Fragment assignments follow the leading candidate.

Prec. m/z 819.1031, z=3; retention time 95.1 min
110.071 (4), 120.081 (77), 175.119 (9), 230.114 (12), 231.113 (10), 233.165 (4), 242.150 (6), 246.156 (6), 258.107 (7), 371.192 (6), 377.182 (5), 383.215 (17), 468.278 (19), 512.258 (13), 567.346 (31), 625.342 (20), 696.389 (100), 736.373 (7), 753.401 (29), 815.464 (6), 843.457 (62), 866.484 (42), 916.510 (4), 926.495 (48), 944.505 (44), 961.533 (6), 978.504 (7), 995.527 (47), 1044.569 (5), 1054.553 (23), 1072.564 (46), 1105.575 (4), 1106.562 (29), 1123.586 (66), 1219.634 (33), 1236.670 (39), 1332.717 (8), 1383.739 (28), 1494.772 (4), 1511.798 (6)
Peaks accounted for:
- 175.119: y1
- 246.156: y2
- 383.215: y3
- 512.258: y4
- 625.342: y5
- 753.401: y6
- 866.484: y7
- 995.527: y8
- 1123.586: y9
- 1236.670: y10
- 1383.739: y11
- 1511.798: y12
- 468.278: b1
- 567.346: b2
- 696.389: b3
- 843.457: b4
- 944.505: b5
- 1072.564: b6
- 1219.634: b7
- 1332.717: b8
- 1105.575: b15^2
- 736.373: y6-17
- 978.504: y8-17
- 1106.562: y9-17
- 1494.772: y12-17
- 926.495: b5-18
- 1054.553: b6-18
- 815.464: a4
- 916.510: a5
- 1044.569: a6
- 230.114: int(TQ)
- 242.150: int(LQ)
- 258.107: int(QE)
- 371.192: int(LQE)
- 377.182: int(FTQ)
- 110.071: imm. H
- 120.081: imm. F
First choice: (tmtpro)-YVEFTQFLQELQLEHAR
Estimated probability: 0.99
Mods: a TMTpro tag on the N-terminus; Molecular formula: C107[13C]7H172N26[15N]2O32; Monoisotopic mass: 2454.2868 Da; Matched intensity: 98%; Cleavages seen: 16 of 16; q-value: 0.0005; Observed mass: 2454.287 Da; Cleavage: one end was not made by the enzyme; Residues the ladder does not order: none

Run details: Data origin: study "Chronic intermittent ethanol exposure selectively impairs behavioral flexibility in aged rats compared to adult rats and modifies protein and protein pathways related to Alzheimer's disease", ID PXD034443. The sample analysed here came from Rattus norvegicus. The sample: material: hippocampus; time: aged (70 weeks old at start); tmt mix: ethanol gavage and water gavage rats; fraction: 10. The proteins had been digested by trypsin. Instrument = Q Exactive HF.